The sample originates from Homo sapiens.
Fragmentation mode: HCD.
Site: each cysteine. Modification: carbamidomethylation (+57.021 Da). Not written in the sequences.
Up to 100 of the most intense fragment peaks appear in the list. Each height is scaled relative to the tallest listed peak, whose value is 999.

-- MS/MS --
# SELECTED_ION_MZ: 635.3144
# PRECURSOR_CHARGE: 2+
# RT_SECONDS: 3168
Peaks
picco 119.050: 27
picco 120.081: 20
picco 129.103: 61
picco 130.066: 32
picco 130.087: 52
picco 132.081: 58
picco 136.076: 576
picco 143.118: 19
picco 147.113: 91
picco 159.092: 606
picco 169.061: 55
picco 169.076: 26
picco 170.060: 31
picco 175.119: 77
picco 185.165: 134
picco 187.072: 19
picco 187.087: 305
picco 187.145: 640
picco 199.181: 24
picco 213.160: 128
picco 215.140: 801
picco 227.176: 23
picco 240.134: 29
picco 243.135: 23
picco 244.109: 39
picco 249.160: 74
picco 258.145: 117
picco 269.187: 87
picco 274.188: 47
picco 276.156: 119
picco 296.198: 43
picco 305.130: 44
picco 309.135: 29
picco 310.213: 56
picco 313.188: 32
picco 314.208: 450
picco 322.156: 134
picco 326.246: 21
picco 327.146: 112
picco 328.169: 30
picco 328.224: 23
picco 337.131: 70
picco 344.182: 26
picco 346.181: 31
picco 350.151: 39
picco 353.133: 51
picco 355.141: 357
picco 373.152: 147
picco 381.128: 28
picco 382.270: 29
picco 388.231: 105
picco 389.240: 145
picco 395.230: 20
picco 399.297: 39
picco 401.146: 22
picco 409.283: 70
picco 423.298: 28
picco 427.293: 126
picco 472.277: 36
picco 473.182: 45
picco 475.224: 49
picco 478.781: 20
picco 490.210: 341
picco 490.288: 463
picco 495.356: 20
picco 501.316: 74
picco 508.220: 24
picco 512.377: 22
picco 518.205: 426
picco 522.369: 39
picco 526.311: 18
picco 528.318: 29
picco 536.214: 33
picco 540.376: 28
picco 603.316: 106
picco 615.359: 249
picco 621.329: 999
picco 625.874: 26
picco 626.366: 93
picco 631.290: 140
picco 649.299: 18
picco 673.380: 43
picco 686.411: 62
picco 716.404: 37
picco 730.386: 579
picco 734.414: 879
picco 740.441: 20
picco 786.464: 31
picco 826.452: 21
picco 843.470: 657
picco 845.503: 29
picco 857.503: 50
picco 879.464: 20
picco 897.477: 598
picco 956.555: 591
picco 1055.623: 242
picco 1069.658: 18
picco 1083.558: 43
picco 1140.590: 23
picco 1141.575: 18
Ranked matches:
1) EGWYLMTLEK: 0.99
PTMs: none
Elemental formula: C59H88N12O17S
Share of listed intensity explained: 57%
Neutral mass: 1268.614 Da
Order taken from the database: E1-G2
Peak labels:
  129.103 y1-H2O+
  130.087 y1-NH3+
  136.076 imm(Y)
  147.113 y1+
  159.092 imm(W)
  169.061 b2-H2O+
  187.072 b2+
  187.145 int(TL-CO)
  215.140 int(TL)
  243.135 int(LE)
  244.109 int(GW)
  258.145 y2-H2O+
  276.156 y2+
  322.156 int(WY-CO)
  328.169 int(LMT-H2O)
  344.182 int(TLE)
  346.181 int(LMT)
  350.151 int(WY)
  355.141 b3-H2O+
  373.152 b3+
  389.240 y3+
  472.277 y4-H2O+
  475.224 int(MTLE)
  490.288 y4+
  508.220 a4+
  518.205 b4-H2O+
  536.214 b4+
  603.316 y5-H2O+
  621.329 y5+
  631.290 b5-H2O+
  649.299 b5+
  716.404 y6-H2O+
  734.414 y6+
  879.464 y7-H2O+
  897.477 y7+
  1083.558 y8+